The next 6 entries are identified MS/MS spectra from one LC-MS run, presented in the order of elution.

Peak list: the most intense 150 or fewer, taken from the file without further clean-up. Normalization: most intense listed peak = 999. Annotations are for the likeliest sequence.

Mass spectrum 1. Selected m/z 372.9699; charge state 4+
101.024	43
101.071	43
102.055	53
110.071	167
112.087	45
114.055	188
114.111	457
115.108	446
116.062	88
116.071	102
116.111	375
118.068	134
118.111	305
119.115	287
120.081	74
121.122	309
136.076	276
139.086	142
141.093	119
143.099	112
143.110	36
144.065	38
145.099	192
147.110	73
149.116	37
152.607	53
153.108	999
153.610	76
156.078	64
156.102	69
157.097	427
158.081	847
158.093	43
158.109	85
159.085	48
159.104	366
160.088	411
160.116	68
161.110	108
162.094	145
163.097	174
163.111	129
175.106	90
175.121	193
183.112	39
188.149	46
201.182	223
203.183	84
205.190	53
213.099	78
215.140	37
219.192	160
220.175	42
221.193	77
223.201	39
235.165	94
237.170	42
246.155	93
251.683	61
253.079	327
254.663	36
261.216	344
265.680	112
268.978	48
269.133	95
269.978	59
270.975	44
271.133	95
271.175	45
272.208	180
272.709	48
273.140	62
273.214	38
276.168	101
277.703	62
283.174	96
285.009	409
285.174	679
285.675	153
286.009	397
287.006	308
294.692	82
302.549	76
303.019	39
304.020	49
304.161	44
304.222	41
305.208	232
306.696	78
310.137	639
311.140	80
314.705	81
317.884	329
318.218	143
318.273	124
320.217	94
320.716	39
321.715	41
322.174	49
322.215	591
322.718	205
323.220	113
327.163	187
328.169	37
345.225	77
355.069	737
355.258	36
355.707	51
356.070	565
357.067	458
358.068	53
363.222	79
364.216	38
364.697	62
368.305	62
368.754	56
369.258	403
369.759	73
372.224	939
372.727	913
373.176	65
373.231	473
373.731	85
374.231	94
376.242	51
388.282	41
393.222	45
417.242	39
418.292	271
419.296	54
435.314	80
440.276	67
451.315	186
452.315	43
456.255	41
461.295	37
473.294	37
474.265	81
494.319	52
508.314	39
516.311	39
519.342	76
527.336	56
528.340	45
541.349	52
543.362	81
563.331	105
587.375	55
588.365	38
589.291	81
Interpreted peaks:
mz,ion
102.055,E immonium
112.087,R-NH3 immonium
114.111,reporter
115.108,reporter
116.111,reporter
118.111,reporter
119.115,reporter
121.122,reporter
136.076,Y immonium
158.093,y(1)-NH3
175.121,y(1)
246.155,y(2)
345.225,y(3)
369.258,b(1)²⁺
369.759,b(1)²⁺ 13C
456.255,y(4)-H2O
474.265,y(4)
589.291,y(5)
Interpretation: [iTRAQ8plex]-K[iTRAQ8plex]YDEVAR
Match confidence: good
Formula: C52[13C]14H109N17[15N]2O19
Matched intensity: 15%
Residues the ladder does not order: none

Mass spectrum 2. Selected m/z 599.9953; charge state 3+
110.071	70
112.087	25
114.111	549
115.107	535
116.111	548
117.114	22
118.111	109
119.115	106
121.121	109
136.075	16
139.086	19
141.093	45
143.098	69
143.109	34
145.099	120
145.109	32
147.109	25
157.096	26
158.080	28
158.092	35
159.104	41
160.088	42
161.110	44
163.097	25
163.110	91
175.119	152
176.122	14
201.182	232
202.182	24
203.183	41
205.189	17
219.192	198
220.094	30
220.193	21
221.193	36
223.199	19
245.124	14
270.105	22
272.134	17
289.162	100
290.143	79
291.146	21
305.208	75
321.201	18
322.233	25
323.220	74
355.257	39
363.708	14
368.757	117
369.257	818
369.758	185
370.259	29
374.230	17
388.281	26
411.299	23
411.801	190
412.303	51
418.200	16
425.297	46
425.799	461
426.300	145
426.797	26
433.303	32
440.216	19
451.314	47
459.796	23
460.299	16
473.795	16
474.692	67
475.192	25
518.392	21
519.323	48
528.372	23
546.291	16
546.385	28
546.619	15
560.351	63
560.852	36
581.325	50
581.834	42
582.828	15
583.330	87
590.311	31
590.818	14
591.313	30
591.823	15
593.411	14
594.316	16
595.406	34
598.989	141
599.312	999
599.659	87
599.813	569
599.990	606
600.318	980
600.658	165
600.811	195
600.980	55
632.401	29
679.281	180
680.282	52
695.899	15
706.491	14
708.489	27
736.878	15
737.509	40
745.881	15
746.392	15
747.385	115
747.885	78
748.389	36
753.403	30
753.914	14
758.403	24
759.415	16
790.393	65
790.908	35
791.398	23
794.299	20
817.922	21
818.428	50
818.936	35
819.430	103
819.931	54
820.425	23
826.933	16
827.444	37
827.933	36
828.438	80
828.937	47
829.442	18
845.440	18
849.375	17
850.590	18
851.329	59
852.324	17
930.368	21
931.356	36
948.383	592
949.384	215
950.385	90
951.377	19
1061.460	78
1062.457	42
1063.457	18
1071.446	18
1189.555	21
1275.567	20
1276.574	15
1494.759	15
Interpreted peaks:
mz,ion
112.087,R-NH3 immonium
114.111,reporter
115.107,reporter
116.111,reporter
117.114,reporter
118.111,reporter
119.115,reporter
121.121,reporter
158.092,y(1)-NH3
175.119,y(1)
176.122,y(1) 13C
270.105,int. PGD
272.134,y(3)-NH3
289.162,y(3)
305.208,cleaved tag
369.257,b(1)²⁺
369.758,b(1)²⁺ 13C
370.259,b(1)²⁺ 13C2
418.200,y(4)
425.799,b(2)²⁺
426.300,b(2)²⁺ 13C
474.692,y(9)²⁺
475.192,y(9)²⁺ 13C
560.351,b(5)²⁺
560.852,b(5)²⁺ 13C
594.316,p-NH3³⁺
599.990,p³⁺
679.281,y(6)
680.282,y(6) 13C
737.509,b(1)
746.392,b(8)-H2O²⁺
794.299,y(7)
850.590,b(2)
851.329,y(8)
930.368,y(9)-H2O
931.356,y(9)-NH3
948.383,y(9)
949.384,y(9) 13C
950.385,y(9) 13C2
1061.460,y(10)
1062.457,y(10) 13C
1063.457,y(10) 13C2
Interpretation: [iTRAQ8plex]-K[iTRAQ8plex]IPGDTC[Carbamidomethyl]EGGR
Match confidence: firm
Formula: C61[13C]14H128N22[15N]2O24S
Matched intensity: 47%
Residues the ladder does not order: T6-C7

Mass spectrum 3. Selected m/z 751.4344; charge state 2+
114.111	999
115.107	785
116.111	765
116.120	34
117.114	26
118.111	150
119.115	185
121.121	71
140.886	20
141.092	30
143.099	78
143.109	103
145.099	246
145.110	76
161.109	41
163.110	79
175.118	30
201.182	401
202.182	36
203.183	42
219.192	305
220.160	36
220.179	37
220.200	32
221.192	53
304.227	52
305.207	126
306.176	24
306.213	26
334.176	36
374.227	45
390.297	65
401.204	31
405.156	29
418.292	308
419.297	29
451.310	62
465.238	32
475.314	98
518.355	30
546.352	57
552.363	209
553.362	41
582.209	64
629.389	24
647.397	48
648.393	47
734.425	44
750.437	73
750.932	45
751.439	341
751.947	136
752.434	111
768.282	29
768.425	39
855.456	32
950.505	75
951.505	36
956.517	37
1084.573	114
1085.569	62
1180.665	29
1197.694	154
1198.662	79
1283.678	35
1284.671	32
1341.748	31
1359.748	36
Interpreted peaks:
mz,ion
114.111,reporter
115.107,reporter
116.111,reporter
116.120,reporter
117.114,reporter
118.111,reporter
119.115,reporter
121.121,reporter
305.207,cleaved tag
306.213,cleaved tag 13C
390.297,a(1)
405.156,int. TSTD
418.292,b(1)
419.297,b(1) 13C
451.310,y(1)
475.314,b(2)
518.355,a(3)
546.352,b(3)
552.363,y(2)
553.362,y(2) 13C
629.389,b(4)-H2O
647.397,b(4)
734.425,b(5)
768.425,y(4)
855.456,y(5)
950.505,b(7)
951.505,b(7) 13C
956.517,y(6)
1084.573,y(8)
1085.569,y(8) 13C
Interpretation: [iTRAQ8plex]-IGATSTDTK[iTRAQ8plex]
Match confidence: firm
Formula: C50[13C]14H112N16[15N]2O22
Matched intensity: 60%
Residues the ladder does not order: T6-D7

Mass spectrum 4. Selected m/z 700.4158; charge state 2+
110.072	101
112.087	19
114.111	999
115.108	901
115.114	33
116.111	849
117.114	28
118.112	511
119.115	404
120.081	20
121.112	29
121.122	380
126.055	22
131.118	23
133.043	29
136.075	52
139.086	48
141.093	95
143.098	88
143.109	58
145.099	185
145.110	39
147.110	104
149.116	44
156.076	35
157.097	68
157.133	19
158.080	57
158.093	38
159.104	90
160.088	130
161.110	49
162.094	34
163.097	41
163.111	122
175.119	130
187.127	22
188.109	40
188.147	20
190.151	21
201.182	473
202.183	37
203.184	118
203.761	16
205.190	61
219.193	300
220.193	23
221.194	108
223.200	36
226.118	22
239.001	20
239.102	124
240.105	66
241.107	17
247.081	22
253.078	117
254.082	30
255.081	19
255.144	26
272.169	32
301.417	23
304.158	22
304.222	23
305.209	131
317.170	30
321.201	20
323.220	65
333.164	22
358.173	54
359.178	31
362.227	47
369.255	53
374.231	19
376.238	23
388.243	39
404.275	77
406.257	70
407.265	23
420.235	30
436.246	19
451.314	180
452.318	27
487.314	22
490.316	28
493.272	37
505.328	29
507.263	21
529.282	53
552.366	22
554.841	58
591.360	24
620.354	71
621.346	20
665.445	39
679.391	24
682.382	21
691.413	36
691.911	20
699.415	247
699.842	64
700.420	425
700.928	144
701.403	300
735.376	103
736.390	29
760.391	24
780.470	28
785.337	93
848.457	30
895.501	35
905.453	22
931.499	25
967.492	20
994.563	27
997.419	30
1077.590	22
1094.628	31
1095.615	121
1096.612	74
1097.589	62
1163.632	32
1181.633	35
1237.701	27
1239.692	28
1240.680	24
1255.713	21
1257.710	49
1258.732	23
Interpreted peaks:
mz,ion
114.111,reporter
115.108,reporter
115.114,reporter
116.111,reporter
117.114,reporter
118.112,reporter
119.115,reporter
121.112,reporter
121.122,reporter
305.209,cleaved tag
406.257,b(1)
451.314,y(1)
452.318,y(1) 13C
487.314,b(2)-H2O
505.328,b(2)
552.366,y(2)
620.354,b(3)
665.445,y(3)
735.376,b(4)
780.470,y(4)
848.457,b(5)
895.501,y(5)
931.499,b(6)-H2O
994.563,y(6)
Interpretation: [iTRAQ8plex]-TVDDLTK[iTRAQ8plex]
Match confidence: good
Formula: C47[13C]14H106N14[15N]2O20
Matched intensity: 44%
Residues the ladder does not order: none

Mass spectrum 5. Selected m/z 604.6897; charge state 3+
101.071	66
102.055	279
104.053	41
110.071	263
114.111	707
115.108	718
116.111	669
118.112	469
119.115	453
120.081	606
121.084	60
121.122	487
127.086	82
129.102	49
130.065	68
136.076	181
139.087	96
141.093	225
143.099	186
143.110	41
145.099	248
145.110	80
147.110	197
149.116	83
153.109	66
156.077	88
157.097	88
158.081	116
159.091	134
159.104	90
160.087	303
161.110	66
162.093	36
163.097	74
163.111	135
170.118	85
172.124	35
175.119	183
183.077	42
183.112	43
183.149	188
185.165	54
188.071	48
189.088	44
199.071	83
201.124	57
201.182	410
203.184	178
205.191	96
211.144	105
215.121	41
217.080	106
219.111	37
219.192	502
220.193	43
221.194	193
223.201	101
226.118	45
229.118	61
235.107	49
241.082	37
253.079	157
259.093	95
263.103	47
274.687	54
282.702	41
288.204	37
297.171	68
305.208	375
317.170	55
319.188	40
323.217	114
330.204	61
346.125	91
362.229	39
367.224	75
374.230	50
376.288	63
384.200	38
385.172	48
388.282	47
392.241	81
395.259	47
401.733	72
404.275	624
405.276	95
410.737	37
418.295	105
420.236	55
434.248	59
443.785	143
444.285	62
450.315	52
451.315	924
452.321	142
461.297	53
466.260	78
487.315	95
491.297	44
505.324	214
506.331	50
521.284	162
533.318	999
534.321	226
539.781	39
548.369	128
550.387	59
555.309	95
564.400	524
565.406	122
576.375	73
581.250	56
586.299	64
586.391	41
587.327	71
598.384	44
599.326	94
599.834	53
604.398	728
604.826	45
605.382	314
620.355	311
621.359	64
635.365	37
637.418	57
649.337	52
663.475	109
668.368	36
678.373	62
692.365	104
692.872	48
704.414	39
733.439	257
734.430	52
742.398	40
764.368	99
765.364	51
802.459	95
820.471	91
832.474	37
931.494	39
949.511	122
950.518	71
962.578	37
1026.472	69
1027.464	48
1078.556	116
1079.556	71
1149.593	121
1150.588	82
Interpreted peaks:
mz,ion
102.055,E immonium
114.111,reporter
115.108,reporter
116.111,reporter
118.112,reporter
119.115,reporter
121.122,reporter
282.702,y(2)²⁺
346.125,int. SEE
392.241,b(1)
451.315,y(1)
452.321,y(1) 13C
521.284,b(2)
564.400,y(2)
565.406,y(2) 13C
620.355,b(3)
621.359,b(3) 13C
663.475,y(3)
733.439,b(4)
802.459,b(5)-H2O
820.471,b(5)
931.494,b(6)-H2O
949.511,b(6)
950.518,b(6) 13C
1078.556,b(7)
1079.556,b(7) 13C
1149.593,b(8)
1150.588,b(8) 13C
Interpretation: [iTRAQ8plex]-SEVLSEEAVLK[iTRAQ8plex]
Match confidence: firm
Formula: C66[13C]14H138N18[15N]2O26
Matched intensity: 35%
Residues the ladder does not order: none

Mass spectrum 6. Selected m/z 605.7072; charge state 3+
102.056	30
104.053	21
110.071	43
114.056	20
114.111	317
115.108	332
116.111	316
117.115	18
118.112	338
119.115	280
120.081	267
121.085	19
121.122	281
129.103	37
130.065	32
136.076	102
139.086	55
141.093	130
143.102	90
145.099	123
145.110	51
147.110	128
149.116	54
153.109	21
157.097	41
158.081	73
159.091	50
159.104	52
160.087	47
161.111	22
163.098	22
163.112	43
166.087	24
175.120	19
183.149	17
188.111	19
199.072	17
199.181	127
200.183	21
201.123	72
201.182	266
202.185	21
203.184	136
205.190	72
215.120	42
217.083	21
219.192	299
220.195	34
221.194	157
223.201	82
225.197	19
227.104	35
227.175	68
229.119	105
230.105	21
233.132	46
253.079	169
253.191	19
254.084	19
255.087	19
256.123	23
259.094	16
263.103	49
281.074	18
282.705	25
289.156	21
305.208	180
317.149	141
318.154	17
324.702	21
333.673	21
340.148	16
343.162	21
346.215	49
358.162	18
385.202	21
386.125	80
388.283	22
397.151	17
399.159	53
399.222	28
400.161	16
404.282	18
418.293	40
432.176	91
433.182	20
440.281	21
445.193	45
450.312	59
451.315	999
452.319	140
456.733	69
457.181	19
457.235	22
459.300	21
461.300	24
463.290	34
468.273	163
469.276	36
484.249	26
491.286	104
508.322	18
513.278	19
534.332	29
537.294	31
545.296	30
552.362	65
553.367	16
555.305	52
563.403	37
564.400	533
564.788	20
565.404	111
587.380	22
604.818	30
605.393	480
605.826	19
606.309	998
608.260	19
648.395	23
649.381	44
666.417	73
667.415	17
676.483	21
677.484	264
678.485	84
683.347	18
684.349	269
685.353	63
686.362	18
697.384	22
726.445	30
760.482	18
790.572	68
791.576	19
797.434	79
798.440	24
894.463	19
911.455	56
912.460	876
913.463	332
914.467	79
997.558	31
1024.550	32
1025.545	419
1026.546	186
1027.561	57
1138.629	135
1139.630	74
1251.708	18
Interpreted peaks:
mz,ion
102.056,E immonium
114.111,reporter
115.108,reporter
116.111,reporter
117.115,reporter
118.112,reporter
119.115,reporter
121.122,reporter
136.076,Y immonium
199.072,int. SE-H2O
199.181,int. II-CO
200.183,int. II-CO 13C
201.123,int. ID-CO
217.083,int. SE
227.175,int. II
229.119,int. ID
282.705,y(2)²⁺
340.148,int. EID-H2O
358.162,int. EID
440.281,a(1)
445.193,int. SEID
451.315,y(1)
452.319,y(1) 13C
468.273,b(1)
469.276,b(1) 13C
537.294,b(2)-H2O
555.305,b(2)
564.400,y(2)
565.404,y(2) 13C
677.484,y(3)
678.485,y(3) 13C
684.349,b(3)
685.353,b(3) 13C
686.362,b(3) 13C2
790.572,y(4)
791.576,y(4) 13C
797.434,b(4)
798.440,b(4) 13C
912.460,b(5)
913.463,b(5) 13C
914.467,b(5) 13C2
1025.545,b(6)
1026.546,b(6) 13C
1138.629,b(7)
1139.630,b(7) 13C
1251.708,b(8)
Interpretation: [iTRAQ8plex]-YSEIDIILLK[iTRAQ8plex]
Match confidence: firm
Formula: C71[13C]14H143N17[15N]2O23
Matched intensity: 54%
Residues the ladder does not order: none

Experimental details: Sample: Penaeus vannamei. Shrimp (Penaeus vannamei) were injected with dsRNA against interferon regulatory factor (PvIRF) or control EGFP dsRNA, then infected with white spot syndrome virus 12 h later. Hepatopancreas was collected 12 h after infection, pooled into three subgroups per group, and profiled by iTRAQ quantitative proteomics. Hepatopancreas protein extraction, iTRAQ labelling of pooled subgroups (3 per group), LC-MS/MS on a Q Exactive HF. Conditions of this sample: material: hepatopancreas; treatment: white spot syndrome virus infection; time: 12 h post infection. For digestion, trypsin was used. Instrument | Q Exactive HF.